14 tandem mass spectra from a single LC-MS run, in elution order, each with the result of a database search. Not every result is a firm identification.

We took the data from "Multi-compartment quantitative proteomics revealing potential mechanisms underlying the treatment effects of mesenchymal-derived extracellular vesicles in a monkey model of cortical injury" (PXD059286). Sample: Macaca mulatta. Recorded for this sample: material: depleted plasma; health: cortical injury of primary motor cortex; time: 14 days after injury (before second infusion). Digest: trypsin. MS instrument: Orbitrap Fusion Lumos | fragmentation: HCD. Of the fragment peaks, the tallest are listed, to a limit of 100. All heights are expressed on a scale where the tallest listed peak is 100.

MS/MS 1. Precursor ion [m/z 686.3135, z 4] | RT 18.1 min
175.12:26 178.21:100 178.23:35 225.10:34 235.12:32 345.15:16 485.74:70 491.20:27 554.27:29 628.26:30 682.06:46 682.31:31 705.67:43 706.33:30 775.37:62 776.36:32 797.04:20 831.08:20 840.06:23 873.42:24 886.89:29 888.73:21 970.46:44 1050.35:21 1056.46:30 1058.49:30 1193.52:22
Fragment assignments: 175.12 (y1), 873.42 (y7), 970.46 (y8), 485.74 (y8^2), 554.27 (y9^2), 775.37 (y13^2), 705.67 (y18^3), 797.04 (y20^3), 840.06 (y21^3), 225.10 (b2), 491.20 (b4), 628.26 (b5), 1056.46 (b9), 1193.52 (b10), 886.89 (b15^2), 682.06 (precursor-NH3^4), 235.12 (internal-HP), 682.31 (precursor-NH3^4 13C)
Interpretation: SHEHHPHGHHPHAHHPHEHGTHR (prob. 90%)

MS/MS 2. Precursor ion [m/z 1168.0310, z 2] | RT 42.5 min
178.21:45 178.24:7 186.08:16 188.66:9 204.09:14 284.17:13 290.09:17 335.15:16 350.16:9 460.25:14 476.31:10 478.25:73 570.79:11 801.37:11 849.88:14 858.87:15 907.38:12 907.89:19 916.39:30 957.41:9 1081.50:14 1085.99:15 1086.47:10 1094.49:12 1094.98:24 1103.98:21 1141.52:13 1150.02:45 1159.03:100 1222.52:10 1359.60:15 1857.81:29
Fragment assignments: 284.17 (y2), 478.25 (y4), 1094.49 (y10), 1359.60 (y12), 801.37 (y14^2), 858.87 (y15^2), 916.39 (y16^2), 1857.81 (b16), 1094.98 (b19^2), 460.25 (y4-H2O), 849.88 (y15-H2O^2), 907.38 (y16-H2O^2), 907.89 (y16-NH3^2), 1085.99 (y19-NH3^2), 1086.47 (b19-NH3^2), 1159.03 (precursor-H2O^2)
Interpretation: FKLDDDLEHQGGHVLDHGHK with a calcium ion in place of two protons (+37.947 Da); the site is not settled (prob. 40%)

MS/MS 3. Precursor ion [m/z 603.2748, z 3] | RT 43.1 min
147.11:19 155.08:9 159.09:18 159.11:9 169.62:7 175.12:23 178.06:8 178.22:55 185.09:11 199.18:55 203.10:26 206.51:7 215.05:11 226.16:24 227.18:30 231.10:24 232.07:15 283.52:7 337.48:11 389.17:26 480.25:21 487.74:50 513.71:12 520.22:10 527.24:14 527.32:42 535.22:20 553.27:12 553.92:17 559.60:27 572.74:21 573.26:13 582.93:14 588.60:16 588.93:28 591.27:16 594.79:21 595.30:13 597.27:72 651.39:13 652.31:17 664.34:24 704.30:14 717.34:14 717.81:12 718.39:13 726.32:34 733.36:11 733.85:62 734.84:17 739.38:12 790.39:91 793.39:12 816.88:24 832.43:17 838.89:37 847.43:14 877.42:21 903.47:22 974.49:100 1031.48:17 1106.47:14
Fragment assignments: 175.12 (y1), 664.34 (y6), 793.39 (y7), 1031.48 (y9), 726.32 (y13^2), 838.89 (y15^2), 559.60 (y15^3), 389.17 (b7^2), 572.74 (b10^2), 877.42 (y8-NH3), 717.81 (y13-NH3^2), 597.27 (precursor-H2O^3)
Interpretation: MPKPGLDHTEASFSPR and a calcium ion in place of two protons (+37.947 Da), position not fixed by the fragments (prob. 40%)

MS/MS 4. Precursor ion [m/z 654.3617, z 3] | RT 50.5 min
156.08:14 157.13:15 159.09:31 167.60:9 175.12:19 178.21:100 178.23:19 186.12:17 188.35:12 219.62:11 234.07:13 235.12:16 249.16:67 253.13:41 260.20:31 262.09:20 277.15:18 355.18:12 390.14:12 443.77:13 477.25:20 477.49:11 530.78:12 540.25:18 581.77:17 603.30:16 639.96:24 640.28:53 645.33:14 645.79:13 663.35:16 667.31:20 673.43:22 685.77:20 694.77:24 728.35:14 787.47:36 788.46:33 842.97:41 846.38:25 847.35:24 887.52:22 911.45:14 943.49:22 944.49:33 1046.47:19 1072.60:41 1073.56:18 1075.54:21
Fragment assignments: 260.20 (y2), 673.43 (y6), 788.46 (y7), 887.52 (y8), 1072.60 (y10), 842.97 (y15^2), 277.15 (b2), 249.16 (a2)
Interpretation: YLNKEIQNAVN(deam)GVKEIK (prob. 50%); or YLNKEIQN(deam)AVNGVKEIK (prob. 30%)

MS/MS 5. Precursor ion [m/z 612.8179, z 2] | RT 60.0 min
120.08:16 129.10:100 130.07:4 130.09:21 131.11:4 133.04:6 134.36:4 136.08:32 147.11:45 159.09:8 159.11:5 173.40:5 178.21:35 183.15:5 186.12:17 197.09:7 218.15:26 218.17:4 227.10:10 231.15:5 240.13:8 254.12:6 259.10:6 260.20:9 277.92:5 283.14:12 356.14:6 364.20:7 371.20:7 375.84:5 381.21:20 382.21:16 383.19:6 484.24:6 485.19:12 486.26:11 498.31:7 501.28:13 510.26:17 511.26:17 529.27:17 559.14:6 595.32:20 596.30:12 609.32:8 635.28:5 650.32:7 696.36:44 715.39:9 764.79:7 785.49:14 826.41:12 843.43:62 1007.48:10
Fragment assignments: 147.11 (y1), 218.15 (y2), 381.21 (y3), 510.26 (y4), 609.32 (y5), 696.36 (y6), 843.43 (y7), 486.26 (y8^2), 197.09 (b2), 254.12 (b3), 382.21 (b4), 529.27 (b5), 715.39 (b7), 1007.48 (b9), 129.10 (y1-H2O), 130.09 (y1-NH3), 364.20 (b4-H2O), 511.26 (b5-H2O), 826.41 (b8-H2O), 501.28 (a5), 186.12 (internal-GK), 283.14 (internal-N(-nh3)GK), 120.08 (imm. F), 136.08 (imm. Y)
Interpretation: VN(-nh3)GKFSVEYAK (prob. 75%)

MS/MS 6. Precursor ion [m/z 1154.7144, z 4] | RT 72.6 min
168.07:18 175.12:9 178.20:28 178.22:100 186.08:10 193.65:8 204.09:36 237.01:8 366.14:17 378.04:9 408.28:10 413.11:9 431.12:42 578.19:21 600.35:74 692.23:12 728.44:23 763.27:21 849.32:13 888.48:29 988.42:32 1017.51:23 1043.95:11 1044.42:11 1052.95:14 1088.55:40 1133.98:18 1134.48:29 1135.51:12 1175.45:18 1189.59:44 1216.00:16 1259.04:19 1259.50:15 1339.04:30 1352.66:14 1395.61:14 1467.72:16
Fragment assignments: 175.12 (y1), 600.35 (y5), 728.44 (y6), 888.48 (y7), 1017.51 (y8), 1088.55 (y9), 1189.59 (y10), 1352.66 (y11), 988.42 (y16^2), 1133.98 (y18^2), 1259.04 (y20^2), 1339.04 (y21^2), 1395.61 (y22^2), 431.12 (b4), 578.19 (b5), 692.23 (b6), 763.27 (b7), 1134.48 (b10), 849.32 (b14^2), 1175.45 (b19^2), 1043.95 (y17-NH3^2), 413.11 (b4-H2O)
Interpretation: C(pyrocam)TEGFNADKKC(cam)QC(cam)DELC(cam)SYYQSC(cam)C(cam)TDYTAEC(cam)KPQVTR (prob. 70%)

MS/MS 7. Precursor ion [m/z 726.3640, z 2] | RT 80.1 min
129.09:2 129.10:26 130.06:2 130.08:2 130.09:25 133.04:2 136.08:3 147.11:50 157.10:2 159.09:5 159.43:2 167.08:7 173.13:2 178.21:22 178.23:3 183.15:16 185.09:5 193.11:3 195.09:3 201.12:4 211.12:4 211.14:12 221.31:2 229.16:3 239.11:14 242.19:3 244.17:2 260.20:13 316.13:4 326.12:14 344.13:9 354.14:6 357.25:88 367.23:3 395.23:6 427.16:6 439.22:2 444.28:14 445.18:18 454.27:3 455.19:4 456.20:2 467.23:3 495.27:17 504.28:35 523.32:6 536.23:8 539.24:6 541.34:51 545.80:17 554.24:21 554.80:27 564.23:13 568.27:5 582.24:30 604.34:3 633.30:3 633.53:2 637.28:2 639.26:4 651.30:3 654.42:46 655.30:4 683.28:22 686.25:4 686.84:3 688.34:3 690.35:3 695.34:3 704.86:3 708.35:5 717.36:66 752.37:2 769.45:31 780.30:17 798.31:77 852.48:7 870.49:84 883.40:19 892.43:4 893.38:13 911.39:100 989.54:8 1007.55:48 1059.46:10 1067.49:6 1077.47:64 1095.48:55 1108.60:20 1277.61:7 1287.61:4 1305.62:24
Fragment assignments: 147.11 (y1), 260.20 (y2), 357.25 (y3), 444.28 (y4), 541.34 (y5), 654.42 (y6), 769.45 (y7), 870.49 (y8), 1007.55 (y9), 504.28 (y9^2), 1108.60 (y10), 554.80 (y10^2), 604.34 (y11^2), 344.13 (b3), 445.18 (b4), 582.24 (b5), 683.28 (b6), 798.31 (b7), 911.39 (b8), 456.20 (b8^2), 1095.48 (b10), 1305.62 (b12), 129.10 (y1-H2O), 130.09 (y1-NH3), 242.19 (y2-H2O), 523.32 (y5-H2O), 852.48 (y8-H2O), 989.54 (y9-H2O), 495.27 (y9-H2O^2), 545.80 (y10-H2O^2), 326.12 (b3-H2O), 427.16 (b4-H2O), 564.23 (b5-H2O), 780.30 (b7-H2O), 893.38 (b8-H2O), 1077.47 (b10-H2O), 539.24 (b10-H2O^2), 1287.61 (b12-H2O), 316.13 (a3), 554.24 (a5), 883.40 (a8), 717.36 (precursor-H2O^2), 157.10 (internal-PS-CO), 167.08 (internal-PS-H2O), 173.13 (internal-TV-CO), 183.15 (internal-LP-CO), 185.09 (internal-PS), 201.12 (internal-TV), 211.12 (internal-TH-CO), 211.14 (internal-LP), 239.11 (internal-TH), 354.14 (internal-HTD), 395.23 (internal-LPSP), 455.19 (internal-THTD), 467.23 (internal-HTDL)
Interpretation: C(pyrocam)TVTHTDLPSPLK (prob. 75%)

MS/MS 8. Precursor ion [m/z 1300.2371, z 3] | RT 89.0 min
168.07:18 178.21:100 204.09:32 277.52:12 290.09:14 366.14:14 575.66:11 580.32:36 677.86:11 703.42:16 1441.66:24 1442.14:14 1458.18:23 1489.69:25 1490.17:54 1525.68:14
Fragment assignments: 580.32 (y5), 1441.66 (y26^2), 1490.17 (y27^2), 1525.68 (y28^2)
Interpretation: C(cam)SGTEGSVAAPPPVAQLPDAETPSEEDC(cam)M(ox)FGN(deam)GKGYR (prob. 60%)

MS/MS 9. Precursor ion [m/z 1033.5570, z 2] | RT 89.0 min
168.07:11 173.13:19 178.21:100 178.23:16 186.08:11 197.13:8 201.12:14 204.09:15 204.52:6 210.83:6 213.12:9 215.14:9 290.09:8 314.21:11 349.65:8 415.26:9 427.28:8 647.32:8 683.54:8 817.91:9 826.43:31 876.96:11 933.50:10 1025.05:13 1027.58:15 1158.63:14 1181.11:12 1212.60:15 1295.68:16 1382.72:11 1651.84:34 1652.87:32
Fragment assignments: 1027.58 (y10), 1158.63 (y11), 1295.68 (y12), 1382.72 (y13), 1651.84 (y16), 826.43 (y16^2), 876.96 (y17^2), 933.50 (y18^2), 201.12 (b2), 314.21 (b3), 415.26 (b4), 1652.87 (b16), 817.91 (y16-NH3^2), 173.13 (a2), 1025.05 (precursor-NH3^2), 197.13 (internal-LT-H2O), 215.14 (internal-LT)
Interpretation: TVLTPATSHMGSVTIRIPAN (prob. 90%)

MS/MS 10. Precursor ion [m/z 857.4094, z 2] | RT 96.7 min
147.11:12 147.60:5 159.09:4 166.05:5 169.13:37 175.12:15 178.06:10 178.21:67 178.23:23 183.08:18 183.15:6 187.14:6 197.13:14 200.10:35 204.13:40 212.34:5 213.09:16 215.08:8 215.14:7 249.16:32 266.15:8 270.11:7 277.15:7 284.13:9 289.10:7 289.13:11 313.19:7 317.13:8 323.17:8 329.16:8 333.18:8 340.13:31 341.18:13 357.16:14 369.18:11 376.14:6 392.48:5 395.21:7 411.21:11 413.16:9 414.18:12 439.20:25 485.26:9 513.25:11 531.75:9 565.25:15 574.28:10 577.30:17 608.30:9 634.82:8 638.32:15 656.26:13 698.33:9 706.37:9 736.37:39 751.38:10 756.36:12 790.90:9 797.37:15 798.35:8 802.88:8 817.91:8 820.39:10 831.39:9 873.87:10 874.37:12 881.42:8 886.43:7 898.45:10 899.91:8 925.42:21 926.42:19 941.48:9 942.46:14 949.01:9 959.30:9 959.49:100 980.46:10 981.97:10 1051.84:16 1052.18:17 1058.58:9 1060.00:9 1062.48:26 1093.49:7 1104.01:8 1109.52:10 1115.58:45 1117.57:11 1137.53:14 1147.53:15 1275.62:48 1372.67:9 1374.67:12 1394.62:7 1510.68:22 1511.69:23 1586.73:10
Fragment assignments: 147.11 (y1), 204.13 (y2), 333.18 (y3), 577.30 (y5), 959.49 (y8), 1115.58 (y10), 1275.62 (y11), 638.32 (y11^2), 1374.67 (y12), 736.37 (y13^2), 340.13 (b3), 439.20 (b4), 656.26 (b6), 1137.53 (b10), 1510.68 (b13), 941.48 (y8-H2O), 942.46 (y8-NH3), 215.08 (a2), 411.21 (a4), 1109.52 (a10), 317.13 (internal-VC(cam)G), 357.16 (internal-PVC(cam)), 414.18 (internal-PVC(cam)G), 513.25 (internal-PVC(cam)GV), 1511.69 (b13 13C)
Interpretation: C(pyrocam)VPVC(cam)GVPREPFEGK (prob. 75%)

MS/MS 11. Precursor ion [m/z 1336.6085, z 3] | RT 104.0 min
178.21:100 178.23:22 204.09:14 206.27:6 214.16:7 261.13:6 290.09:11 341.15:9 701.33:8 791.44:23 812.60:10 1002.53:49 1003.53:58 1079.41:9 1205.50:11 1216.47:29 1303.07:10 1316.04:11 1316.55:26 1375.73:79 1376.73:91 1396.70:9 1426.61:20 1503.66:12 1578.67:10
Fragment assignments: 791.44 (y7), 1002.53 (y9), 1375.73 (y12), 1079.41 (b10), 1216.47 (b11), 1426.61 (b13), 1316.55 (b23^2), 341.15 (b4-H2O), 1003.53 (y9 13C), 1376.73 (y12 13C)
Interpretation: GDSVC(cam)TESGWHPLPSC(cam)EEKTC(cam)N(deam)VPYIPNGVYSPLR as its M+1 isotope (prob. 30%); or GDSVC(cam)TESGWHPLPSC(cam)EEKTC(cam)NVPYIPN(deam)GVYSPLR as its M+1 isotope (prob. 25%)

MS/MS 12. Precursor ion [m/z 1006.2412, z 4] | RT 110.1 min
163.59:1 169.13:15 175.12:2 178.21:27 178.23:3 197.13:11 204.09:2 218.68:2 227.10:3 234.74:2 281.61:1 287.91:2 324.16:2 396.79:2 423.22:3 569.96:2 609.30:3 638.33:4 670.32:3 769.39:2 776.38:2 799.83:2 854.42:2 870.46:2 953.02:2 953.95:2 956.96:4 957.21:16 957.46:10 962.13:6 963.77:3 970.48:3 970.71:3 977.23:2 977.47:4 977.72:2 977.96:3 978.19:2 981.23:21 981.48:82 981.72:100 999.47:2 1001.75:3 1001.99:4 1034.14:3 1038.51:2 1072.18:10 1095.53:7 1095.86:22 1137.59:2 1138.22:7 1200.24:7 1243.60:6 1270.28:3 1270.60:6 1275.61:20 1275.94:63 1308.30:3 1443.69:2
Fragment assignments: 175.12 (y1), 670.32 (y6), 769.39 (y7), 776.38 (y15^2), 854.42 (y16^2), 569.96 (y16^3), 962.13 (y25^3), 1034.14 (y27^3), 1095.53 (y29^3), 1138.22 (y30^3), 1200.24 (y31^3), 1275.61 (y33^3), 956.96 (y33^4), 981.23 (y34^4), 197.13 (b2), 423.22 (b4), 609.30 (b5), 1137.59 (b10), 981.48 (y9-NH3), 169.13 (a2), 1001.75 (precursor-NH3^4), 324.16 (internal-PPE), 638.33 (internal-PPEWK), 957.21 (y33^4 13C), 957.46 (y33^4 13C2), 1095.86 (y29^3 13C), 1275.94 (y33^3 13C)
Interpretation: VPPEWKALTDMQQMRMELERPGGNEVTQVGSTSYR as its M+1 isotope (prob. 90%)

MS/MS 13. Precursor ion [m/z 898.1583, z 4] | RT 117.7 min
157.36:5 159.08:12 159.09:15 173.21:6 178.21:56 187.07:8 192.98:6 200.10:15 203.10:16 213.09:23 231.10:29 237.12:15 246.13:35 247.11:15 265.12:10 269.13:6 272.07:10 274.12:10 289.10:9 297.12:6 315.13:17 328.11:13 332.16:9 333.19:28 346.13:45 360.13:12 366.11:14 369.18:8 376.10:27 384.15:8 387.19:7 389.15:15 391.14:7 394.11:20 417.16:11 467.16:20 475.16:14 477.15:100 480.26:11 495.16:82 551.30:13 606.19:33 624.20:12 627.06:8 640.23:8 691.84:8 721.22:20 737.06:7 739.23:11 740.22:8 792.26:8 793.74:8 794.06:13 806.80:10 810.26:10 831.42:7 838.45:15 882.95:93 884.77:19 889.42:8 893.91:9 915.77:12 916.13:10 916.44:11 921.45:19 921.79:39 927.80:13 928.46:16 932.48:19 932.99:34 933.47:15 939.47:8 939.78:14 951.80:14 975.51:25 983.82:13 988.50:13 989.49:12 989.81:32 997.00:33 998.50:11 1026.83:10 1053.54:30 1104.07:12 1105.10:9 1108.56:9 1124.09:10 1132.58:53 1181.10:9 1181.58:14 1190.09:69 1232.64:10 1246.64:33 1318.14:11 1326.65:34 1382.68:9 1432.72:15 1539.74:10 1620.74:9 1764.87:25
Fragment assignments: 333.19 (y2), 480.26 (y3), 551.30 (y4), 838.45 (y7), 975.51 (y8), 1232.64 (y10), 1539.74 (y12), 1764.87 (y14), 882.95 (y14^2), 932.48 (y15^2), 997.00 (y16^2), 1053.54 (y17^2), 1104.07 (y18^2), 1132.58 (y19^2), 1190.09 (y20^2), 793.74 (y20^3), 1246.64 (y21^2), 831.42 (y21^3), 1326.65 (y22^2), 884.77 (y22^3), 989.49 (y25^3), 394.11 (b3), 495.16 (b4), 624.20 (b5), 739.23 (b6), 810.26 (b7), 988.50 (y16-NH3^2), 1181.10 (y20-H2O^2), 1181.58 (y20-NH3^2), 1318.14 (y22-NH3^2), 376.10 (b3-H2O), 477.15 (b4-H2O), 606.19 (b5-H2O), 721.22 (b6-H2O), 792.26 (b7-H2O), 366.11 (a3), 467.16 (a4), 893.91 (precursor-NH3^4), 159.08 (internal-GT), 187.07 (internal-DA), 200.10 (internal-AQ), 203.10 (internal-TE-CO), 213.09 (internal-TE-H2O), 231.10 (internal-TE), 237.12 (internal-YT-CO), 246.13 (internal-C(cam)I-CO), 247.11 (internal-YT-H2O), 265.12 (internal-YT), 274.12 (internal-C(cam)I), 289.10 (internal-QC(cam)), 315.13 (internal-DAQ), 328.11 (internal-TED-H2O), 346.13 (internal-TED), 360.13 (internal-AQC(cam)), 387.19 (internal-IDGT), 389.15 (internal-C(cam)ID), 417.16 (internal-TEDA), 475.16 (internal-DAQC(cam)), 159.09 (imm. W), 932.99 (y15^2 13C), 989.81 (y25^3 13C)
Interpretation: C(pyrocam)SYTEDAQC(cam)IDGTIEVPKC(cam)FKEHSSLAFWK (prob. 70%)

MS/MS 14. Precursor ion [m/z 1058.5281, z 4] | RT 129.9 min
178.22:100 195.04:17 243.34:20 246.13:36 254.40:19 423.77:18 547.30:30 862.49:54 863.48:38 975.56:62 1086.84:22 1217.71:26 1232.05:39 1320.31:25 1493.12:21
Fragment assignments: 547.30 (y4), 862.49 (y7), 975.56 (y8), 1217.71 (y10), 246.13 (a2)
Interpretation: C(cam)LPDGTWRQGDVEC(cam)QRTEC(cam)IKPVVQEILTITPFQR as its M+1 isotope (prob. 55%)